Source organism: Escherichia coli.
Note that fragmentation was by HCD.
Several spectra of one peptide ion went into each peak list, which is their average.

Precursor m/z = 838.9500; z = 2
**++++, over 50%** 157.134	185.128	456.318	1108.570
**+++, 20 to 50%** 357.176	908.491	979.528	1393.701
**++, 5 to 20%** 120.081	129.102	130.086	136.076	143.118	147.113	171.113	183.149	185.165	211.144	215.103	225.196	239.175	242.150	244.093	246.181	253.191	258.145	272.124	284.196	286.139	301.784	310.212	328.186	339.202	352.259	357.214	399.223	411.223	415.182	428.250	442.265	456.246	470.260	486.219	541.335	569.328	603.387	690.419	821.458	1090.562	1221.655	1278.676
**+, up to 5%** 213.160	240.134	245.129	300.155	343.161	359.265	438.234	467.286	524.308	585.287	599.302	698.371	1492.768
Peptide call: ALVDGIEASMSFPLVK
Estimated confidence: 0.99
Close rivals: n/a
Modified residues: none; Calculated monoisotopic mass: 1675.8855 Da
Assigned peaks:
- immonium F, 120.081
- y(1)-H2O, 129.102
- y(1)-NH3, 130.086
- int(GI-CO), 143.118
- y(1), 147.113
- a(2), 157.134
- int(GI), 171.113
- int(PL-CO), 183.149
- b(2), 185.128
- int(LV-CO), 185.165
- int(PL), 211.144
- int(LV), 213.160
- int(VD), 215.103
- int(FP), 245.129
- y(2), 246.181
- int(VDG), 272.124
- b(3), 284.196
- int(DGI), 286.139
- int(GIE), 300.155
- int(PLV), 310.212
- int(LVD), 328.186
- y(3), 359.265
- b(4), 399.223
- int(DGIE), 415.182
- a(5), 428.250
- b(5)-H2O, 438.234
- b(5), 456.246
- y(4), 456.318
- a(6), 541.335
- b(6), 569.328
- y(5), 603.387
- y(6), 690.419
- b(7), 698.371
- y(7), 821.458
- y(8), 908.491
- y(9), 979.528
- y(10)-H2O, 1090.562
- y(10), 1108.570
- y(11), 1221.655
- y(12), 1278.676
- y(13), 1393.701
- y(14), 1492.768